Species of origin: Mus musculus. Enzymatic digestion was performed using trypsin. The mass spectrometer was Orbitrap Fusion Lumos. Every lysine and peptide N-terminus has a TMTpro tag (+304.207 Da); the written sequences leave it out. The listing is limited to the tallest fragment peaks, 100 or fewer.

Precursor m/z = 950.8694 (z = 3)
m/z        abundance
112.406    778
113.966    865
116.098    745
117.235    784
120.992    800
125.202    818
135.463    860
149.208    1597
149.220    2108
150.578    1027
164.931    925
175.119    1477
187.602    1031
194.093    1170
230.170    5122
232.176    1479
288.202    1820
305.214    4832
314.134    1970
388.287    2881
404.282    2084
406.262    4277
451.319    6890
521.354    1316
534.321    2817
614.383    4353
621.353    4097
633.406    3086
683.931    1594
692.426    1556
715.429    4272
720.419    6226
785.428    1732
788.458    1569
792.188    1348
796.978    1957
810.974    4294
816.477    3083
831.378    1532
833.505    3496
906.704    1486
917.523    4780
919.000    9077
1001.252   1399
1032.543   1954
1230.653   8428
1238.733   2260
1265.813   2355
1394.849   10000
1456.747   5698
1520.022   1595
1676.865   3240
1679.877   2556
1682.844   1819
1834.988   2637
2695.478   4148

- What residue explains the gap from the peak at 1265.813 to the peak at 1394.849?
  A residue mass of 129.043, that of glutamate (E), matches the observed gap of 129.036.

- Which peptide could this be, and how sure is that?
    TQSVLKEPEPTDTTTYK, 99%

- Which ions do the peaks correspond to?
  451.319: y1, 614.383: y2, 715.429: y3, 816.477: y4, 917.523: y5, 1032.543: y6, 1230.653: y8, 1456.747: y10, 406.262: b1, 534.321: b2, 621.353: b3, 720.419: b4, 833.505: b5, 1265.813: b6, 633.406: b6^2, 1394.849: b7, 810.974: b9^2, 692.426: a4, 314.134: internal PTD, 305.214: whole tag

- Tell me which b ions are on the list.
  b1, b2, b3, b4, b5, b6, b7 and b9.

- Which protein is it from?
  NADH dehydrogenase [ubiquinone] flavoprotein 3, mitochondrial (Ndufv3, Q8BK30), residues 52 to 68.

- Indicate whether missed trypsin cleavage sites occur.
  The missed-cleavage count is 1, with no cut after K6.